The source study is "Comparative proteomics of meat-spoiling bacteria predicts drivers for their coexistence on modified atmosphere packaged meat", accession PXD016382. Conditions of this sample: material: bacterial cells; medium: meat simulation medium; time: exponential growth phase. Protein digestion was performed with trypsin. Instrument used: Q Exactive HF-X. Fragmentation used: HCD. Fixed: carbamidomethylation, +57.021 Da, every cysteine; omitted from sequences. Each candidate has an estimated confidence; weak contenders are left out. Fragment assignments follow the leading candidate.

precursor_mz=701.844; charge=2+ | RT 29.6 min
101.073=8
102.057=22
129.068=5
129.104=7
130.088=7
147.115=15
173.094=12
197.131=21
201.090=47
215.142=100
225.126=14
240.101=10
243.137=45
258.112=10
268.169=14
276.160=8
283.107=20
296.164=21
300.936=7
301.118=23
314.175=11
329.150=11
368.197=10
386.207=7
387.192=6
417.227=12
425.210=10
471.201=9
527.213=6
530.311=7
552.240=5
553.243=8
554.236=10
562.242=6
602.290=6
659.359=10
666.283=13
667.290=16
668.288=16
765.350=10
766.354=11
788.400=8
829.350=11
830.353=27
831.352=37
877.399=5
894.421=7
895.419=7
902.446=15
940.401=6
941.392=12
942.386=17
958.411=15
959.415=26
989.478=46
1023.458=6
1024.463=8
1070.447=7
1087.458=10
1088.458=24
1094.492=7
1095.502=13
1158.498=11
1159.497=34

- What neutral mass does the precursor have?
  Multiplying (m/z − 1.00728) by 2 gives a neutral mass of 1401.673 Da.

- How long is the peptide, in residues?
  Its length is 12 residues.

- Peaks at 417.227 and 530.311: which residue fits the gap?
  The residue mass of leucine or isoleucine (L/I) is 113.084, which matches the gap of 113.084.

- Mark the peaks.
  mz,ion
417.23,y3 +NQR
530.31,y4 +I
659.36,y5 +E
788.40,y6 +E
902.45,y7 +N
989.48,y8 +S
301.12,b3 +EGN
283.11,b3-H2O
102.06,a1
101.07,immonium Q

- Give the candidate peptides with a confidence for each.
  * EGNISNEEINQR 99%
Probably mixed in: ELAEQYNM[Oxidation]EEK/2 at m/z 700.32, with y1 147.12, b2 243.14, y2 276.16, b3 314.18, y4 552.24, y5 666.28, y6 829.35